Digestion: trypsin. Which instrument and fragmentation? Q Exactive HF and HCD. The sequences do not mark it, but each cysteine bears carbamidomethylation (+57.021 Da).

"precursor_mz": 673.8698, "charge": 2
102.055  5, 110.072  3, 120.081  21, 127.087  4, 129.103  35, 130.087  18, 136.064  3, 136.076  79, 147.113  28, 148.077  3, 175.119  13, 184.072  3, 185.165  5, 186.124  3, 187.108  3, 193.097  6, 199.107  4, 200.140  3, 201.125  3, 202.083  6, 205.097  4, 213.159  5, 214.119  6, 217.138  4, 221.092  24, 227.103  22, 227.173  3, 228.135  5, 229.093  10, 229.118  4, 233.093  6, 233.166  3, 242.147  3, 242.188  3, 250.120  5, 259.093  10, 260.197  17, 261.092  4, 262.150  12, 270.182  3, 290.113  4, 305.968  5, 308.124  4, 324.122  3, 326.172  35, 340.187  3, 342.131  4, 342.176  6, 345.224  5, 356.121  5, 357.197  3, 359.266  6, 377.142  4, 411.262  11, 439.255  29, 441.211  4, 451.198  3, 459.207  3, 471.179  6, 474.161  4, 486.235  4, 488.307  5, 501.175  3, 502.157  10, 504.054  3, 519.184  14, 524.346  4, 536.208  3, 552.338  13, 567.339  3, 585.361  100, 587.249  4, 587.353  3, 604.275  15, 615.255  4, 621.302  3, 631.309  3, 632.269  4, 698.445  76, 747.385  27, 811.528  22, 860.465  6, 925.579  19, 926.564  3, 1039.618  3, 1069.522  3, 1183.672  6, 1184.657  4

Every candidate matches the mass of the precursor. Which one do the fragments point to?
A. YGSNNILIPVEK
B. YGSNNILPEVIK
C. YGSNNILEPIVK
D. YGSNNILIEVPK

Pick B, YGSNNILPEVIK. Looking at matched b and y ions, we get 10 for A, 13 for B, 11 for C and 10 for D.

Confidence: 99%
Peak identities:
147.113,y1 +K
260.197,y2 +I
359.266,y3 +V
488.307,y4 +E
585.361,y5 +P
698.445,y6 +L
811.528,y7 +I
925.579,y8 +N
1039.618,y9 +N
1183.672,y11 +GS
221.092,b2 +YG
308.124,b3 +S
536.208,b5 +NN
129.103,y1-H2O
130.087,y1-NH3
242.188,y2-H2O
290.113,b3-H2O
519.184,b5-NH3
632.269,b6-NH3
1069.522,b10-H2O
193.097,a2
184.072,int. SN-H2O
185.165,int. VI-CO
199.107,int. PE-CO
200.140,int. NI-CO
201.125,int. EV-CO
202.083,int. SN
213.159,int. VI
227.103,int. PE
227.173,int. IL
228.135,int. NI
229.093,int. NN
229.118,int. EV
326.172,int. PEV
340.187,int. LPE
342.176,int. NNI
439.255,int. LPEV
102.055,Imm-E
136.076,Imm-Y